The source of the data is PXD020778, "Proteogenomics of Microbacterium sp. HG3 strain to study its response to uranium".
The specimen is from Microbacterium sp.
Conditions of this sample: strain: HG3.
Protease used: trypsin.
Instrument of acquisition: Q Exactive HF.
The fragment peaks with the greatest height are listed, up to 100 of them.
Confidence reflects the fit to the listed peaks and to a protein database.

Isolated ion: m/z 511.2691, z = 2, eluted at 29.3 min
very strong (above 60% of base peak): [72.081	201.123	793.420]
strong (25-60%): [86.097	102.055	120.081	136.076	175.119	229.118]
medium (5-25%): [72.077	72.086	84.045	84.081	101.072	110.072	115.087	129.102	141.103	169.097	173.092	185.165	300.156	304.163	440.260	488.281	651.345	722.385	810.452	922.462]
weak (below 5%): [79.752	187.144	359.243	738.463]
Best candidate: VEAAYELAR
Confidence: 99%
Modified residues: none; Precursor error: -0.4 ppm; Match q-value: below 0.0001
Annotated peaks: 72.081 -> immonium V; 84.045 -> immonium E-H2O; 86.097 -> immonium L/I; 102.055 -> immonium E; 136.076 -> immonium Y; 175.119 -> y1; 201.123 -> a2; 229.118 -> b2; 300.156 -> b3; 359.243 -> y3; 488.281 -> y4; 651.345 -> y5; 722.385 -> y6; 793.420 -> y7; 922.462 -> y8